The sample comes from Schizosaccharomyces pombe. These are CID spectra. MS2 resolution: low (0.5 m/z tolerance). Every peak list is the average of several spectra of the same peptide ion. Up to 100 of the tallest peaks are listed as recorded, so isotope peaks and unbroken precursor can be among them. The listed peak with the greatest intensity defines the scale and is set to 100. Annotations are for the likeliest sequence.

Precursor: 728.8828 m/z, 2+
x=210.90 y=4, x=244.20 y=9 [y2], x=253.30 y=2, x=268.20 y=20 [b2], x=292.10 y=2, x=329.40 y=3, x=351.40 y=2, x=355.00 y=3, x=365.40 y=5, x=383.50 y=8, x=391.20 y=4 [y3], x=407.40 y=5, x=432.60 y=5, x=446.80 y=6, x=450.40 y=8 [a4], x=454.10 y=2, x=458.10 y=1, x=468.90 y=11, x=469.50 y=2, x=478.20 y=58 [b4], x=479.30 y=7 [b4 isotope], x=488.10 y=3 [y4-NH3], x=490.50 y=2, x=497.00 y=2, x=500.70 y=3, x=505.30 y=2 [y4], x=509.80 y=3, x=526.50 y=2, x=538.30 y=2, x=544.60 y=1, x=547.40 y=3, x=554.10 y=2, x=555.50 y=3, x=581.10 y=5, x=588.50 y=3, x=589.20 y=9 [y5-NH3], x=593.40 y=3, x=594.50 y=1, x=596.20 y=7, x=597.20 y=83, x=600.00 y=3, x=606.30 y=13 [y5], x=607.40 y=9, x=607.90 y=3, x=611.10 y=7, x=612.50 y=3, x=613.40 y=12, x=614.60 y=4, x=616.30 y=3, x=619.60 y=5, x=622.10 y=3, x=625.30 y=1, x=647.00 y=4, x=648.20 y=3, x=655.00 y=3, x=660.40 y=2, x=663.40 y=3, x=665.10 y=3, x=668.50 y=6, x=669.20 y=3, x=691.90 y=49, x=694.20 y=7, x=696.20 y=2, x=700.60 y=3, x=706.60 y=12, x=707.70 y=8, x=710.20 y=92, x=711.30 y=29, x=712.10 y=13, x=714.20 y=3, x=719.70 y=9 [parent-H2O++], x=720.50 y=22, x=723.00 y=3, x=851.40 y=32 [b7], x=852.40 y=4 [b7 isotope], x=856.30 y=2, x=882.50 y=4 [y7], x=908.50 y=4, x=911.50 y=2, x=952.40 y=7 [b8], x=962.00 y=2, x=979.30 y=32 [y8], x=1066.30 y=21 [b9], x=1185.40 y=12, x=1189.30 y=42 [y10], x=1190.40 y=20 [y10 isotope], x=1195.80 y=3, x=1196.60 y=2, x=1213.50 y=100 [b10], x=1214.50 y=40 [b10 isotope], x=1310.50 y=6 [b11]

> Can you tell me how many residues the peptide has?
Peptide length = 12 residues.

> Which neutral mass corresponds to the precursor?
1455.751 Da, obtained as 2 × (m/z − 1.00728).

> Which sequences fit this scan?
1) Q(-17.03)RPIPFETNFPK (firm)

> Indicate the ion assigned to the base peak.
The ion b10 gives the peak at m/z 1213.50; it corresponds to the first 10 residues (QRPIPFETNF), charge 1+.

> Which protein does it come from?
Mitogen-activated protein kinase spm1 (spm1, Q92398), residues 271 to 282.

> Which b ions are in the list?
b2, b4, b7, b8, b9, b10 and b11.